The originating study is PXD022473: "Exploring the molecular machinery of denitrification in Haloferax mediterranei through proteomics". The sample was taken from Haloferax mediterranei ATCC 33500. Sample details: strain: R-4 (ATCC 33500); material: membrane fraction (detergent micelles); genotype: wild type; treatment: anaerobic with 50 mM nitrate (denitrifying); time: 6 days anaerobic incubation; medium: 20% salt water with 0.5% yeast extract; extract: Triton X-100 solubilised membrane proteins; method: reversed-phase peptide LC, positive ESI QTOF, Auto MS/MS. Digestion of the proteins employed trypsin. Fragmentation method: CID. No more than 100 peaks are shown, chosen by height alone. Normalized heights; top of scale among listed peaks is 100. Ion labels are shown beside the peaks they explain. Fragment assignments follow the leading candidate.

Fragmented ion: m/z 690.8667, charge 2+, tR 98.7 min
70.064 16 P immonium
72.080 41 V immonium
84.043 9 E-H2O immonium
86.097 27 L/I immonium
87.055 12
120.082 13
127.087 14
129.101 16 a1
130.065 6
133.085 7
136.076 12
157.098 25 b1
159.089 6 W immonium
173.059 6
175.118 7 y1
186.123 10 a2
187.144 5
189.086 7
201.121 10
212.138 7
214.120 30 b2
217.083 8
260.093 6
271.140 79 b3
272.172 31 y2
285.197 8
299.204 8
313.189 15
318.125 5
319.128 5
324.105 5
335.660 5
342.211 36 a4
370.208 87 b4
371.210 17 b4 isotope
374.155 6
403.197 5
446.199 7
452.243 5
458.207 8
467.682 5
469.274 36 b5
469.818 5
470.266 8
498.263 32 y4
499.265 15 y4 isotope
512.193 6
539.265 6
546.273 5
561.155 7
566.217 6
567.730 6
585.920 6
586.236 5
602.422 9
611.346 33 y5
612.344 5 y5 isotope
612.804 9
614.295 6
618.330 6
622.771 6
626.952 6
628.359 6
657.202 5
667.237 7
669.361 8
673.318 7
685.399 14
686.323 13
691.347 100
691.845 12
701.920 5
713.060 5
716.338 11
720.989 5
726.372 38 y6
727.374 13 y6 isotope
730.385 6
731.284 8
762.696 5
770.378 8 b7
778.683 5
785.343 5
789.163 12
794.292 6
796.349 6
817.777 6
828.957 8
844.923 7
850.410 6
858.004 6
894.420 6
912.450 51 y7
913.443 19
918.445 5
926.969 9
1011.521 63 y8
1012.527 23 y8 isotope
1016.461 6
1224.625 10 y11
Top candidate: [+43.0058]-LGGVVWDLPEPR (fairly confident)
Mass error: -0.7 ppm
Bonds covered: 10 of 11
Neutral mass: 1379.719 Da
Residues whose order the peaks leave open: P9-E10